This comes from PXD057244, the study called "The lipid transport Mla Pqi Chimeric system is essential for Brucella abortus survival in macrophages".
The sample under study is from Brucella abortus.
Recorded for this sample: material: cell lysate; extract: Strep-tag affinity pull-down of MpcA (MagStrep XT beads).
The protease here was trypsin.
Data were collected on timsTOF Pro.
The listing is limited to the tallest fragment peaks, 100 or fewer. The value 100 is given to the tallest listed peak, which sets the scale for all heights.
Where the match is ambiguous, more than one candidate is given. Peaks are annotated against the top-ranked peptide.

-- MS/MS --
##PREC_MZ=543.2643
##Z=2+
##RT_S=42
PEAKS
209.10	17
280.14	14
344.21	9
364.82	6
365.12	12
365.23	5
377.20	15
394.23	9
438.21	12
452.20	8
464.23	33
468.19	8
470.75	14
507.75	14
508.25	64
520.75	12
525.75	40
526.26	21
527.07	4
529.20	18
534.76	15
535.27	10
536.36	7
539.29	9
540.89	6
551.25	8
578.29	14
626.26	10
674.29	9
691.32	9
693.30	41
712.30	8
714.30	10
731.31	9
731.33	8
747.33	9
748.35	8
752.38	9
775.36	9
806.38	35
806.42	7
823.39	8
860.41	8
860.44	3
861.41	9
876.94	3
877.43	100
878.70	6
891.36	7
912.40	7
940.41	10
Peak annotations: 209.10: b2, 280.14: b3, 377.20: y3, 464.23: y4, 507.75: y9(2+), 508.25: b5, 534.76: precursor-17(2+), 578.29: y5, 691.32: b7-18, 693.30: y6, 806.38: y7, 860.41: y8-17, 877.43: y8
Peptide matches:
1) AHALDNSTEK	almost certain, 99%
Mods: none | Precursor mass error: -0.8 ppm | Intensity explained: 51% | Cleavages seen: 7 of 9 | Source protein: Kinesin (BruAb1_1029, Q57DA5) | Protein positions: 493-502 | Precursor neutral mass: 1084.514 Da | Stretches of unproven order: T8-K10